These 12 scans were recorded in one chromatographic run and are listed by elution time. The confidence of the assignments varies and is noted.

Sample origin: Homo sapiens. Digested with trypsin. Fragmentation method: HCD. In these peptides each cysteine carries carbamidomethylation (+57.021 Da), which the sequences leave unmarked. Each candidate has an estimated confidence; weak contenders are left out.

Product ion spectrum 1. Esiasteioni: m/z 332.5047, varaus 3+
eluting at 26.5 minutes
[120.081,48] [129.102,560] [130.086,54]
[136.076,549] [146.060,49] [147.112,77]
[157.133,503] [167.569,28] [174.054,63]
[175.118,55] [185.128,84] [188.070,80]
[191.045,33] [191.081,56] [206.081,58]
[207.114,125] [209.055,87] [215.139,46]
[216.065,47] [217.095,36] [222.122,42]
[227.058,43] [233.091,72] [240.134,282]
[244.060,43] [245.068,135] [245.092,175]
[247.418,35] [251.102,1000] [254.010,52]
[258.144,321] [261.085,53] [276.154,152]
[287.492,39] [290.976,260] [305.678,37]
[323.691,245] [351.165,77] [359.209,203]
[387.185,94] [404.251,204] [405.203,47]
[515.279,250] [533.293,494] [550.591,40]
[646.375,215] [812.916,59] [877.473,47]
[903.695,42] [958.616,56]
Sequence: DYALEKEK (near certain, 99%)
Marked peaks: y1-18 at 129.102, y1-17 at 130.086, imm. Y at 136.076, y1 at 147.112, internal-AL-28 at 157.133, internal-AL at 185.128, a2 at 251.102, y2-18 at 258.144, b2-18 at 261.085, y2 at 276.154, y5^2 at 323.691, y6^2 at 359.209, internal-EKE at 387.185, y3 at 404.251, y4-18 at 515.279, y4 at 533.293, y5 at 646.375

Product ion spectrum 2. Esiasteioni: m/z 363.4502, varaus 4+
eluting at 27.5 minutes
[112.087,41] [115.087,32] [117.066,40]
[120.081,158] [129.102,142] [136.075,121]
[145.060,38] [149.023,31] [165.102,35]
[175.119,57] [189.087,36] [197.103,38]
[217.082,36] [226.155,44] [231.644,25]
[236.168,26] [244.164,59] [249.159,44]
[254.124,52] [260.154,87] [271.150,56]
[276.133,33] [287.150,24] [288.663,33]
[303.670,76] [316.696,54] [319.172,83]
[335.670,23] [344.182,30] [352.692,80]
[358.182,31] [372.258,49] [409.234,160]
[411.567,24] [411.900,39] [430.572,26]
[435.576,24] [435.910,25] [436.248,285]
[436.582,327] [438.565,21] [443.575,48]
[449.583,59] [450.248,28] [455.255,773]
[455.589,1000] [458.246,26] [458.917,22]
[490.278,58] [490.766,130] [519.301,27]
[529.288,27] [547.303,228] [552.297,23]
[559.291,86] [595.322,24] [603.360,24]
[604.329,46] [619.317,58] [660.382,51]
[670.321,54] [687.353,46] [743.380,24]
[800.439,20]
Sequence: SGGRLYLQTRGSR (near certain, 99%)
Marked peaks: imm. R-17 at 112.087, a2 at 117.066, imm. Y at 136.075, b2 at 145.060, y1 at 175.119, internal-GGR at 271.150, y5^2 at 288.663, y3 at 319.172, y6-17^2 at 344.182, y6^2 at 352.692, b4 at 358.182, y7^2 at 409.234, y11^3 at 436.248, y11^3 isotope at 436.582, y12^3 at 455.255, y12^3 isotope at 455.589, y4-17 at 458.246, internal-GRLY at 490.278, y8^2 at 490.766, y9^2 at 547.303, y5-17 at 559.291, b11^2 at 595.322, y6-17 at 687.353, y7-17 at 800.439

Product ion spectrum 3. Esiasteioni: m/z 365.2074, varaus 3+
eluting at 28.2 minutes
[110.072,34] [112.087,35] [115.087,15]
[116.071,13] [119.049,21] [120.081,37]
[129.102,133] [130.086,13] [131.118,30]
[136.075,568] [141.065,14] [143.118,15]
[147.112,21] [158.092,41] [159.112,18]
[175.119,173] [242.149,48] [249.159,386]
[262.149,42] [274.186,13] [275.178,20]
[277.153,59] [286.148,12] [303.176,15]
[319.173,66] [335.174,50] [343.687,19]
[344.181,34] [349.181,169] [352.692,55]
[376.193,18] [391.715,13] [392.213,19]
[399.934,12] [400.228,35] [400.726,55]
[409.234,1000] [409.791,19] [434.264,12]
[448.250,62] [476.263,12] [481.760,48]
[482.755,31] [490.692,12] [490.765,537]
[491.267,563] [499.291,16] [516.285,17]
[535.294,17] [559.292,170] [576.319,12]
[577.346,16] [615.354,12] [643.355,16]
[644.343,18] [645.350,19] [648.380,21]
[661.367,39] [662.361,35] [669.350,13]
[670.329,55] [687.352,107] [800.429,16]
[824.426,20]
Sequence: LYLQTRGSR (near certain, 99%)
Marked peaks: imm. R-17 at 112.087, imm. Y at 136.075, y1-17 at 158.092, y1 at 175.119, internal-LQ at 242.149, a2 at 249.159, y2 at 262.149, b2 at 277.153, y3 at 319.173, y6-18^2 at 343.687, y6-17^2 at 344.181, y6^2 at 352.692, y7-18^2 at 400.228, y7^2 at 409.234, y8-18^2 at 481.760, y8^2 at 490.765, y8^2 isotope at 491.267, y5-17 at 559.292, y5 at 576.319, y6-17 at 687.352, y7-17 at 800.429

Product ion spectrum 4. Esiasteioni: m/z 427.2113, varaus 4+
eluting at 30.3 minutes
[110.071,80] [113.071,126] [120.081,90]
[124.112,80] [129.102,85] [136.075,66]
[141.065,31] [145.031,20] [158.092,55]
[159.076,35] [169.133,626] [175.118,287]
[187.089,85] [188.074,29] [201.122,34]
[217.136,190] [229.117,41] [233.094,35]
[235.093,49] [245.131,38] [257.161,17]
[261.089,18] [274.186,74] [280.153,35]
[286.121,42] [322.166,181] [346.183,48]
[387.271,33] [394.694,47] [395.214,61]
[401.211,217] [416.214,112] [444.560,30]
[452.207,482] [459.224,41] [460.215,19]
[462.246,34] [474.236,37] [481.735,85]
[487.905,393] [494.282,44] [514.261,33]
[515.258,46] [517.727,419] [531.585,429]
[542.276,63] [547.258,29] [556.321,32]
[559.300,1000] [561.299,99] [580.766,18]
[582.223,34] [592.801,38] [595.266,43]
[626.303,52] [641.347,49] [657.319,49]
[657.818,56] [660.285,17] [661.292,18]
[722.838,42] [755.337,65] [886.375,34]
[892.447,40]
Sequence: LMMEQRSRDPGMVR (near certain, 99%)
Marked peaks: y1-17 at 158.092, y1 at 175.118, a2 at 217.136, internal-ME-28 at 233.094, b2 at 245.131, y2-17 at 257.161, internal-ME at 261.089, y2 at 274.186, y5^2 at 280.153, internal-PGM at 286.121, y10^3 at 401.211, y4 at 462.246, y12^3 at 487.905, y13^3 at 531.585, y5-17 at 542.276, y5 at 559.300, y10-17^2 at 592.801, y11-17^2 at 657.319, y11-17^2 isotope at 657.818, y12-17^2 at 722.838

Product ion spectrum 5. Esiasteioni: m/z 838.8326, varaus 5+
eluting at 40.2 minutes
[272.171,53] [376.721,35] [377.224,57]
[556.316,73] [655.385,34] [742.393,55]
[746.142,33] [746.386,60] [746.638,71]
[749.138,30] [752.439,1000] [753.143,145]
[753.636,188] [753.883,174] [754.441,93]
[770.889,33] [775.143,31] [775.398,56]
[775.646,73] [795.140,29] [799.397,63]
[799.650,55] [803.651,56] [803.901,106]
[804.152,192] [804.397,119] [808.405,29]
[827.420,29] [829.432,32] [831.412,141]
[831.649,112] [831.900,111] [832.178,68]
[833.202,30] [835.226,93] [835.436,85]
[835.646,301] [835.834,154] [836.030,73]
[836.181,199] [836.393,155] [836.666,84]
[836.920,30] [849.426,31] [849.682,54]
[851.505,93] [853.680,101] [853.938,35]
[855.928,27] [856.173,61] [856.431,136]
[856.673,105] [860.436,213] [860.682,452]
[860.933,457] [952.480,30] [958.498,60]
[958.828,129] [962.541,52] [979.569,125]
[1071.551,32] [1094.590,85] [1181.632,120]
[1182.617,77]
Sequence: SGGRLYLQTRGSRFIKFQEMKMQEHSDQVPVGNIPR (very likely, 90%)
Marked peaks: y2 at 272.171, y7^2 at 376.721, y5 at 556.316, y6 at 655.385, b19^3 at 742.393, y7 at 752.439, p-18^5 at 835.226, p-17^5 at 835.436, y8 at 851.505, b9-18 at 958.498, y9-17 at 962.541, y9 at 979.569, y10 at 1094.590, y11 at 1181.632

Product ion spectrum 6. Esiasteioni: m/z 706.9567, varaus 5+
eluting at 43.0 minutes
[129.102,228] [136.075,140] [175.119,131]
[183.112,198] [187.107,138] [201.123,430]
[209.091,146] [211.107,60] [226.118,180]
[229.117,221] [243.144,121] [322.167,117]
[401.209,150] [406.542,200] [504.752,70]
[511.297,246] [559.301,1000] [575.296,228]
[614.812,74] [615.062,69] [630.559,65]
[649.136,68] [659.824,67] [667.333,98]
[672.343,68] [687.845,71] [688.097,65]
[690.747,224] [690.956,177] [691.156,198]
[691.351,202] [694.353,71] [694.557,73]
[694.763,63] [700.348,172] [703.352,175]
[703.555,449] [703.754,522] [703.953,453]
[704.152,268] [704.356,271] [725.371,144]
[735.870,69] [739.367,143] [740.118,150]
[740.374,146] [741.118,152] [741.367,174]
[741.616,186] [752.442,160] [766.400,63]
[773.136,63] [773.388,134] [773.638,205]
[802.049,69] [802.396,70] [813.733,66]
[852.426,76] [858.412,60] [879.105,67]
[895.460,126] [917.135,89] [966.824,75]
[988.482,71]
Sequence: EVVNKDVLDVYIEHRLMM(+15.99)EQRSRDPGMVR (long shot, 25%); or EVVNKDVLDVYIEHRLM(+15.99)MEQRSRDPGMVR (long shot, 25%); or EVVNKDVLDVYIEHRLMMEQRSRDPGM(+15.99)VR (long shot, 5%)
Marked peaks for the leading candidate: imm. Y at 136.075, y1 at 175.119, a2 at 201.123, b2-18 at 211.107, b2 at 229.117, y10^3 at 401.209, y5 at 559.301, b6-18 at 667.333, y16^3 at 672.343, p-18^5 at 703.352, p-17^5 at 703.555, p-17^5 isotope at 703.754, p-17^5 2nd isotope at 703.953, p-17^5 3rd isotope at 704.152, y12^2 at 739.367, b7-18 at 766.400, y14-18^2 at 852.426

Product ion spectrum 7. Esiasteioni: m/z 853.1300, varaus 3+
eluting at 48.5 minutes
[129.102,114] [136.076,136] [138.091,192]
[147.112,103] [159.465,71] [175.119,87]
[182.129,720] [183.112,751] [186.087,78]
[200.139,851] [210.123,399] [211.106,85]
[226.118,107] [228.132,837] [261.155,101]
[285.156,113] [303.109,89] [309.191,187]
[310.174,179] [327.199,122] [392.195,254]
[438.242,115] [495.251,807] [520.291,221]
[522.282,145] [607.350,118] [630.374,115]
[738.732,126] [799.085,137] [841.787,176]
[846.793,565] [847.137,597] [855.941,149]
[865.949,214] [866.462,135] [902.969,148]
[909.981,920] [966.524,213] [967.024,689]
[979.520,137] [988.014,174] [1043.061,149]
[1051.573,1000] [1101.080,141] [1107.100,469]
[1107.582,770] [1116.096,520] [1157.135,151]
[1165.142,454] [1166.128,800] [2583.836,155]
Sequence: QVVQ(+0.98)GLLSETYLEAHRIVKMNK (likely, 75%); or QVVQGLLSETYLEAHRIVKMNK at M+1 (long shot, 15%)
Marked peaks for the leading candidate: y1-18 at 129.102, imm. Y at 136.076, y1 at 147.112, a2 at 200.139, b2-18 at 210.123, b2-17 at 211.106, b2 at 228.132, y2 at 261.155, b3-18 at 309.191, b3-17 at 310.174, b3 at 327.199, y3 at 392.195, b5-18 at 495.251, y4 at 520.291, y14^2 at 866.462, y15^2 at 909.981, y16^2 at 966.524, y18-17^2 at 1043.061, y18^2 at 1051.573, y19-18^2 at 1107.100, y19-17^2 at 1107.582, y19^2 at 1116.096

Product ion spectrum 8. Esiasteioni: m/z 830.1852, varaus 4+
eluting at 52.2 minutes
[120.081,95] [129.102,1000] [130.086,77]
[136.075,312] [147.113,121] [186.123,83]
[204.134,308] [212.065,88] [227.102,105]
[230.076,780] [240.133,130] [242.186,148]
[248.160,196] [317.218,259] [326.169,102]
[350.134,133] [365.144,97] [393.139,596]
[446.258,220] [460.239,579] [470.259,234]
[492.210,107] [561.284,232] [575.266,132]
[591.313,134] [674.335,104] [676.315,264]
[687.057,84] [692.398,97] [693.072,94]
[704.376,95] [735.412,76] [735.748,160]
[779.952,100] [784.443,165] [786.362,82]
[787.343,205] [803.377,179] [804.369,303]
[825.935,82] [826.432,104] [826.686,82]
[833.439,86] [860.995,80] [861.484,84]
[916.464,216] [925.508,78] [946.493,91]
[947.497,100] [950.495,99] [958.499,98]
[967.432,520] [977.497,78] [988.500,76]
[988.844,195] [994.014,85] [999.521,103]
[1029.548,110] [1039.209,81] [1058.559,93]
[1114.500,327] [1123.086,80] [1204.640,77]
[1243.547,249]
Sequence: (+42.01)-ALKDYALEKEKVKKFLQEFYQDDELGK (near certain, 99%)
Marked peaks: imm. F at 120.081, y1-18 at 129.102, y1-17 at 130.086, imm. Y at 136.075, y1 at 147.113, y2-18 at 186.123, y2 at 204.134, y3 at 317.218, internal-DYA at 350.134, y4 at 446.258, b4 at 470.259, y5 at 561.284, y6 at 676.315, b17^3 at 692.398, b18^3 at 735.412, b18^3 isotope at 735.748, b13^2 at 779.952, b19^3 at 784.443, y7-18 at 786.362, y7-17 at 787.343, y7 at 804.369, p-17^4 at 825.935, b8 at 946.493, b8 isotope at 947.497, y8 at 967.432, y24^3 at 988.500, y16^2 at 994.014, y9 at 1114.500, y10 at 1243.547

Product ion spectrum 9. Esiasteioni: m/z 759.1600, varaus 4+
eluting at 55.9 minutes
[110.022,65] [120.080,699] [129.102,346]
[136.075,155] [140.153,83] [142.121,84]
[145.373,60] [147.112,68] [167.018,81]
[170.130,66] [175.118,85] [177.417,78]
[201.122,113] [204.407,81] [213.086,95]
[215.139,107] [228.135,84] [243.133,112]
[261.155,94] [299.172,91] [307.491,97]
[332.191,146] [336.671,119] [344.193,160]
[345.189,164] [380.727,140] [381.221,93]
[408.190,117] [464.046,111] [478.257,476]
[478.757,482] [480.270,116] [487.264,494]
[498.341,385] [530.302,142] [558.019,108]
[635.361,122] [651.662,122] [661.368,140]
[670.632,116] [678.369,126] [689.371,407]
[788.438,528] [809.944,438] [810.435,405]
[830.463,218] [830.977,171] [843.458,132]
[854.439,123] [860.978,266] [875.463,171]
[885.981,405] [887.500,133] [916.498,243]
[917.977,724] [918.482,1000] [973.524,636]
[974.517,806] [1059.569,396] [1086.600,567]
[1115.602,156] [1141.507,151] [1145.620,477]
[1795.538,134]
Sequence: TGFRQVVQGLLSETYLEAHRIVKM(+15.99)NK (very likely, 90%)
Marked peaks: imm. F at 120.080, y1-18 at 129.102, imm. Y at 136.075, y1 at 147.112, internal-LS at 201.122, internal-LE-28 at 215.139, internal-QV at 228.135, internal-LE at 243.133, y2 at 261.155, internal-QGL at 299.172, y3-64 at 344.193, b6^2 at 345.189, y3 at 408.190, b9-18^2 at 478.257, b9-18^2 isotope at 478.757, b9^2 at 487.264, b6 at 689.371, b7 at 788.438, y13^2 at 809.944, y15-64^2 at 885.981, b8 at 916.498, y15^2 at 917.977, y15^2 isotope at 918.482, b9 at 973.524, y16^2 at 974.517, y18^2 at 1059.569, b10 at 1086.600

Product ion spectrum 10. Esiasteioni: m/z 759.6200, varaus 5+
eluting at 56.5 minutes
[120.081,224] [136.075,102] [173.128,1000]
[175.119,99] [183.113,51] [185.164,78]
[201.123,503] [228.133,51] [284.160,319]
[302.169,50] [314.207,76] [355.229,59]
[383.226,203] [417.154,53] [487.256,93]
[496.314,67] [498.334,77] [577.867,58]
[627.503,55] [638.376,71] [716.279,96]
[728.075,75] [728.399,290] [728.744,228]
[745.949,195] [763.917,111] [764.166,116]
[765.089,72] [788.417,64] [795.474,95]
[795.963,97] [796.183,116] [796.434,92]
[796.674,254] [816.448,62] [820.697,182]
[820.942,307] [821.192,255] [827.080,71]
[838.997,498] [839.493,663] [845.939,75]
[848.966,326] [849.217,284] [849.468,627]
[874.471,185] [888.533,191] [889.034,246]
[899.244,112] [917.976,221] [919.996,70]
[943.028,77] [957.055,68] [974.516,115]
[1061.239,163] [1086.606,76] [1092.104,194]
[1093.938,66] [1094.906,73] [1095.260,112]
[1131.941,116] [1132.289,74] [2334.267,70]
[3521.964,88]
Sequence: SITVLVEGENTRIAQPGDHVSVTGIFLPILRTGFR at M+1 (very likely, 90%)
Marked peaks: imm. F at 120.081, a2 at 173.128, y1 at 175.119, b2-18 at 183.113, b2 at 201.123, b3-18 at 284.160, b3 at 302.169, internal-ITV at 314.207, b4-18 at 383.226, b5-18 at 496.314, y17^3 at 638.376, y20^3 at 728.075, y13^2 at 745.949, y14^2 at 795.474, y15^2 at 838.997, y15^2 isotope at 839.493, b17-18^2 at 874.471, y16^2 at 888.533, y16^2 isotope at 889.034, y17^2 at 957.055, y30^3 at 1093.938

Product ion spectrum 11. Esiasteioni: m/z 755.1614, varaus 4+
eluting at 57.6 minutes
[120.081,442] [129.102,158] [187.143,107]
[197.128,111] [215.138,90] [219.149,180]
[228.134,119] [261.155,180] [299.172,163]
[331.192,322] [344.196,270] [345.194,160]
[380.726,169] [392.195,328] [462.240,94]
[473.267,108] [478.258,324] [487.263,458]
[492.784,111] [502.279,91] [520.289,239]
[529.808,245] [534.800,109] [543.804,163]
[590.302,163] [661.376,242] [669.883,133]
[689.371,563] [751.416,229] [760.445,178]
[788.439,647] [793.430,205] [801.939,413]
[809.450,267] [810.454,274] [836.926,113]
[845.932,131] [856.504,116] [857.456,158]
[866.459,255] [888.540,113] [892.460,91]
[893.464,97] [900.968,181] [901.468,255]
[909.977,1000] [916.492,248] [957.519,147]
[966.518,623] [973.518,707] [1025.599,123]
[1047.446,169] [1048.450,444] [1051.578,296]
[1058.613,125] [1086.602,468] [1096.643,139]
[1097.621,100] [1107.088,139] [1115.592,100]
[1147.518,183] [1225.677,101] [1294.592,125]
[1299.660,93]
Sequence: TGFRQVVQGLLSETYLEAHRIVKMNK (near certain, 99%)
Marked peaks: imm. F at 120.081, y1-18 at 129.102, internal-QV at 228.134, y2 at 261.155, internal-QGL at 299.172, y3 at 392.195, b4 at 462.240, b9-18^2 at 478.258, b9^2 at 487.263, y4-18 at 502.279, y4 at 520.289, b10-18^2 at 534.800, b10^2 at 543.804, b5 at 590.302, y11-17^2 at 661.376, y11^2 at 669.883, b6 at 689.371, y12^2 at 751.416, a7 at 760.445, b7 at 788.439, y13-17^2 at 793.430, y13^2 at 801.939, y14-18^2 at 857.456, y14^2 at 866.459, y7 at 888.540, y15-18^2 at 900.968, y15-17^2 at 901.468, y15^2 at 909.977, b8 at 916.492, y16-18^2 at 957.519, y16^2 at 966.518, b9 at 973.518, y8 at 1025.599, y18^2 at 1051.578, a10 at 1058.613, b10 at 1086.602, y9 at 1096.643, y19-17^2 at 1107.088, y19^2 at 1115.592, y10 at 1225.677

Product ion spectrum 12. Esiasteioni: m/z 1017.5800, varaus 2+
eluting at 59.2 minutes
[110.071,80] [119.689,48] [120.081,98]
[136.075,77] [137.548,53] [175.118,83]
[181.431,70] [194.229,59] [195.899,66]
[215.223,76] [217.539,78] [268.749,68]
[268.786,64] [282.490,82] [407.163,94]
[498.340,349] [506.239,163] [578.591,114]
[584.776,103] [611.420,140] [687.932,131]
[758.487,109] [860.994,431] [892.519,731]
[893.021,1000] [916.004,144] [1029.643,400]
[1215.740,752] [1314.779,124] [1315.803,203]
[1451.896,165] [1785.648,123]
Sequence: IAQPGDHVSVTGIFLPILR at M+1 (very likely, 90%)
Marked peaks: imm. H at 110.071, imm. F at 120.081, y1 at 175.118, y4 at 498.340, y5 at 611.420, y6 at 758.487, y16^2 at 860.994, y17-18^2 at 916.004, y9 at 1029.643, y11 at 1215.740, y13 at 1451.896